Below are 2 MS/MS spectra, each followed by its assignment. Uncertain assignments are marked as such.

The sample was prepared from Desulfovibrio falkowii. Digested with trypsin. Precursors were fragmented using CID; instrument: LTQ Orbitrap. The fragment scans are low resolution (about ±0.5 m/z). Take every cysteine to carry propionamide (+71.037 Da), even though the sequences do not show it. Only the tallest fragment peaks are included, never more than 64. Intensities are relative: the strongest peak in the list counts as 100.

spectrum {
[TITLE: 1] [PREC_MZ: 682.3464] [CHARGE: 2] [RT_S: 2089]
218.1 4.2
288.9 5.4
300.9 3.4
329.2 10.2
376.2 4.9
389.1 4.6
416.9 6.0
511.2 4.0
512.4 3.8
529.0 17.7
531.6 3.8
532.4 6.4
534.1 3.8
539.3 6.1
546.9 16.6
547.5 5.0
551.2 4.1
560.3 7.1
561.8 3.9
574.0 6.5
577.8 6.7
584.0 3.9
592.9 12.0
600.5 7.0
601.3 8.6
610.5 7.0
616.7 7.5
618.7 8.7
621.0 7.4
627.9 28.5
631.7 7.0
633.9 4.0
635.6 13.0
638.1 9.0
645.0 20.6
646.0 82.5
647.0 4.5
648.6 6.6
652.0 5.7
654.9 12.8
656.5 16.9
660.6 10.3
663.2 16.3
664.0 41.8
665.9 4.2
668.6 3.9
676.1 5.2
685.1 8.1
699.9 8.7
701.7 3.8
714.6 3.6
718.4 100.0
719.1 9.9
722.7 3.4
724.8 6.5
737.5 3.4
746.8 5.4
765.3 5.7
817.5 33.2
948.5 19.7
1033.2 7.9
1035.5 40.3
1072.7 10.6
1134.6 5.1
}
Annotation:
218.1,y2
329.2,b4
718.4,y8
817.5,y9
948.5,y10
1035.5,y11
1134.6,y12
Best hit: SAAVSMVPSSTGAAK
Estimated probability: 99%

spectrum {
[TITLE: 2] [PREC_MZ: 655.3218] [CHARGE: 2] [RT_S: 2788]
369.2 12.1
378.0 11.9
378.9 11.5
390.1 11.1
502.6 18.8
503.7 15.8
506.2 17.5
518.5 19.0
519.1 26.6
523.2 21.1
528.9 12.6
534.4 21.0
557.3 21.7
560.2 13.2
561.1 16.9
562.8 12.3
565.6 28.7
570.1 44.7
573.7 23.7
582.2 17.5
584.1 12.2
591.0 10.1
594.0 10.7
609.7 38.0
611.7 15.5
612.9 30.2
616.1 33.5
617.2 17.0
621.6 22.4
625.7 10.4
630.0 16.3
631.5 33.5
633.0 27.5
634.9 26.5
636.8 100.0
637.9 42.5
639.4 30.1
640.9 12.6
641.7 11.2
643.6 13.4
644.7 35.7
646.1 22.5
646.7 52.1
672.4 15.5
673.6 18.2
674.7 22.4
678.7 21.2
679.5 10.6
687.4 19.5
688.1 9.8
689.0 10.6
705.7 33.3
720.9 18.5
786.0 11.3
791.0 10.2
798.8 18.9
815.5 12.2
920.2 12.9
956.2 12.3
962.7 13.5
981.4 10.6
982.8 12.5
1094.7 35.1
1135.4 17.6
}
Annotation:
390.1,y3
519.1,y4
646.7,p-H2O++
920.2,b8
1094.7,y9
1135.4,b10
Best hit: SQYEALVETNR
Estimated probability: 35%